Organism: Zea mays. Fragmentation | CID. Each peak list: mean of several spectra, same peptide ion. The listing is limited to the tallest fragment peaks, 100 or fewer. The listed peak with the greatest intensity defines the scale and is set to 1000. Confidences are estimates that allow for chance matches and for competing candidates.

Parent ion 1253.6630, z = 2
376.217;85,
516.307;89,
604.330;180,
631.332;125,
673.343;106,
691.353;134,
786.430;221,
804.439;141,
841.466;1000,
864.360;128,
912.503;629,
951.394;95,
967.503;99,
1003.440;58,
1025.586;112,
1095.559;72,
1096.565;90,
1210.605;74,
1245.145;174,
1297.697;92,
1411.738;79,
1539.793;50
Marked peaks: b3 = 376.217 | y4 = 516.307 | b5 = 604.330 | y5 = 631.332 | b6-H2O = 673.343 | b6 = 691.353 | b7-H2O = 786.430 | b7 = 804.439 | y7 = 841.466 | y8 = 912.503 | b8 = 967.503 | y9 = 1025.586 | b9 = 1095.559 | b9 M+1 = 1096.565 | prec-NH3^2 = 1245.145 | y12 = 1297.697 | y13 = 1411.738 | y14 = 1539.793
Interpretation: YIVVESIYQNSGQIAPLDEIVR 99%
Mods: none; Explained intensity: 91%; Backbone bonds with an ion: 12 of 21